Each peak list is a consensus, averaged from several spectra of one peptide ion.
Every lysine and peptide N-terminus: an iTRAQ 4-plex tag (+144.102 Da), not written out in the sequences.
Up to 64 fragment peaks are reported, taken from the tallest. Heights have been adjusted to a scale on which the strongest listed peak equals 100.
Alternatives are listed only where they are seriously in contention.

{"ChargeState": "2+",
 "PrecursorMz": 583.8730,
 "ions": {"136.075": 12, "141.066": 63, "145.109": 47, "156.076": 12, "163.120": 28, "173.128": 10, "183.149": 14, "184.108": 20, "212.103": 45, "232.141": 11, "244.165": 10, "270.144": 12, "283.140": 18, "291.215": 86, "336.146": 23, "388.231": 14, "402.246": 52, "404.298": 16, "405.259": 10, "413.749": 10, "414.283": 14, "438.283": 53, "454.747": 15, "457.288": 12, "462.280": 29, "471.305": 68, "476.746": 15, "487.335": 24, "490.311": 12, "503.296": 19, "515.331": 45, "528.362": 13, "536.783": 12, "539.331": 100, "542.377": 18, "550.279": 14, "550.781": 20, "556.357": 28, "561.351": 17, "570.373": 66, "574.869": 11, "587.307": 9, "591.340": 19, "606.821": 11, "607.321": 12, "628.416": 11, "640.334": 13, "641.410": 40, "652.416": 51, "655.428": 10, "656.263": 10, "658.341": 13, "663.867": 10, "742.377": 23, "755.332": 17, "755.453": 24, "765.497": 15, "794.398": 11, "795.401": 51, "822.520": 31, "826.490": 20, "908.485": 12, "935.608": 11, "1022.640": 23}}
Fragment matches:
m/z 291.215: y1+
m/z 438.283: y2+
m/z 539.331: y3+
m/z 652.416: y4+
m/z 765.497: y5+
m/z 822.520: y6+
m/z 935.608: y7+
m/z 232.141: b1+
m/z 402.246: b3+
m/z 515.331: b4+
m/z 628.416: b5+
m/z 487.335: a4+
m/z 574.869: parent-H2O++
m/z 145.109: whole tag
Proposed peptide: SIGLITFK
Assignment confidence: 99%
Modified residues: only the fixed ones
Theoretical neutral mass: 1165.7314 Da
Explained intensity: 35%
Residues the ladder does not order: none

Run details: The sample material stems from Plasmodium falciparum. The experiment used HCD for fragmentation.